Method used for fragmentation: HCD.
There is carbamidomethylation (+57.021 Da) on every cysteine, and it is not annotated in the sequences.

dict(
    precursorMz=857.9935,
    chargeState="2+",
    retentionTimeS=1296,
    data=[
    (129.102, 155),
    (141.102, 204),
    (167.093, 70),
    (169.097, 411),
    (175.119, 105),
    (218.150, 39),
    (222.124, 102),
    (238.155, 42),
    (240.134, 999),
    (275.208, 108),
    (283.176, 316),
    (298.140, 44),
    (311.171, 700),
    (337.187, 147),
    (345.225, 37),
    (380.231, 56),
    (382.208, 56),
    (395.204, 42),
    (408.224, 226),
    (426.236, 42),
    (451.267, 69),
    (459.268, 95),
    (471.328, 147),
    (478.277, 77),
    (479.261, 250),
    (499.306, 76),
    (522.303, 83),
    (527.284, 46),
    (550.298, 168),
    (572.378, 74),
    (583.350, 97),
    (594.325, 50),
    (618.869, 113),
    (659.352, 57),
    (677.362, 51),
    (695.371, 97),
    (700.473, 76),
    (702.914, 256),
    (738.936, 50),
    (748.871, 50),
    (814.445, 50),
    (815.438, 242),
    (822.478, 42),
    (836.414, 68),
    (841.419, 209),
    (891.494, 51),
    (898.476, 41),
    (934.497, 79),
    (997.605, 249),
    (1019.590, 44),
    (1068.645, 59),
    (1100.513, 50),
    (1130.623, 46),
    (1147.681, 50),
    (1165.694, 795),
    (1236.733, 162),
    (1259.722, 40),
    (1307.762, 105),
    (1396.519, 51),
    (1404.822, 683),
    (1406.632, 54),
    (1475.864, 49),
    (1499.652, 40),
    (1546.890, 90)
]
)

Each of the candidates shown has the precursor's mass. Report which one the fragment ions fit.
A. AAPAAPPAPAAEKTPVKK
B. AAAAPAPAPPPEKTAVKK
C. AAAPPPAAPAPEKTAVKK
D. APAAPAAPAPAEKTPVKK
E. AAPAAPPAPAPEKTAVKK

Option D.

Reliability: 99%
Peak assignments: b3 at 240.134, y11 at 1165.694, b4 at 311.171, y14 at 1404.822, b2 at 169.097, a4 at 283.176, y14^2+ at 702.914, b6 at 479.261, y9 at 997.605, b10 at 815.438, b5 at 408.224, a2 at 141.102, b7 at 550.298, y12 at 1236.733, y1-18 at 129.102, int PAAP at 337.187, y4 at 471.328, y12^2+ at 618.869, y2 at 275.208, y13 at 1307.762, b3-18 at 222.124, y11^2+ at 583.350, y16 at 1546.890, a7 at 522.303, y6 at 700.473, y9^2+ at 499.306, y5 at 572.378, a6 at 451.267, y10 at 1068.645, a5 at 380.231, y11-18 at 1147.681, int PAPAEK at 594.325, y15 at 1475.864, int PAEKT at 527.284, int PAE at 298.140, int PAEK at 426.236, y17^2+ at 822.478